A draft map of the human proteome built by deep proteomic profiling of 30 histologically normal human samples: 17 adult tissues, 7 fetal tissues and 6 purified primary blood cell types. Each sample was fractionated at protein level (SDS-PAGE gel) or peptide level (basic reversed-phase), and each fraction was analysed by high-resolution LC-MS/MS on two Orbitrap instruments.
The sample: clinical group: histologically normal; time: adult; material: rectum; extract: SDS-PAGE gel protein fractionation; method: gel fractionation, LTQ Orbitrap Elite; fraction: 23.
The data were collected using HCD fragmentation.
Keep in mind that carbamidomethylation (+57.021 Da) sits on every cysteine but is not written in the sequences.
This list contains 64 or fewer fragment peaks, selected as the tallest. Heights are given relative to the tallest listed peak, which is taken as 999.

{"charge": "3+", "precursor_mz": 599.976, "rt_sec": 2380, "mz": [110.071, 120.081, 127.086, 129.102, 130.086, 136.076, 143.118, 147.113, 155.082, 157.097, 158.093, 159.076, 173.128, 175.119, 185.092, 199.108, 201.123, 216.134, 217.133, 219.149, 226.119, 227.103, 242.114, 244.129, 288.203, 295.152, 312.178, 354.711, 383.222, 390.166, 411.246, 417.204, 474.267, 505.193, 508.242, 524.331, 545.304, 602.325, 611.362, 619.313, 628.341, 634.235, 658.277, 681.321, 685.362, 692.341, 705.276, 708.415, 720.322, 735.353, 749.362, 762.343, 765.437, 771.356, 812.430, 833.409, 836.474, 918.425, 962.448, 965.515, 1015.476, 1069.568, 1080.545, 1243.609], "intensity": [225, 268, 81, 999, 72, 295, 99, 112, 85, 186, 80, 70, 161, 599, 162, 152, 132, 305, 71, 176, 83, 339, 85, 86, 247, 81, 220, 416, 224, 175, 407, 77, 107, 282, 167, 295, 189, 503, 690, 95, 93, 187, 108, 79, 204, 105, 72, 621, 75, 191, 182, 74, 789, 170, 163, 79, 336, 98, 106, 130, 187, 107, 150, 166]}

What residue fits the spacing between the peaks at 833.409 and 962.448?
Taking the difference yields 129.039, in agreement with glutamate (E), residue mass 129.043.

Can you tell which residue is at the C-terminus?
Arginine, written R.

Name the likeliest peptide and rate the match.
ISKPEYDEAGPSIVHR
Posterior probability: 0.99

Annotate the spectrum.
765.437 y7 | 611.362 y5 | 708.415 y6 | 175.119 y1 | 354.711 y6^2+ | 411.246 y3 | 227.103 int. PE | 836.474 y8 | 216.134 int. SK | 136.076 Y immonium | 524.331 y4 | 505.193 int. PEYD | 110.071 H immonium | 383.222 y7^2+ | 312.178 y2 | 735.353 y13^2+ | 1015.476 b9-18 | 634.235 int. PEYDE | 157.097 int. PS-28 | 390.166 int. PEY | 508.242 b9-18^2+ | 1243.609 y11 | 185.092 int. PS | 173.128 a2 | 199.108 int. PE-28 | 1080.545 y10 | 201.123 b2 | 965.515 y9 | 962.448 b8 | 242.114 int. GPS | 155.082 int. GP | 226.119 int. AGP | 127.086 int. GP-28 | 295.152 y2-17 | 158.093 y1-17 | 833.409 b7 | 417.204 b7^2+ | 705.276 int. PEYDEA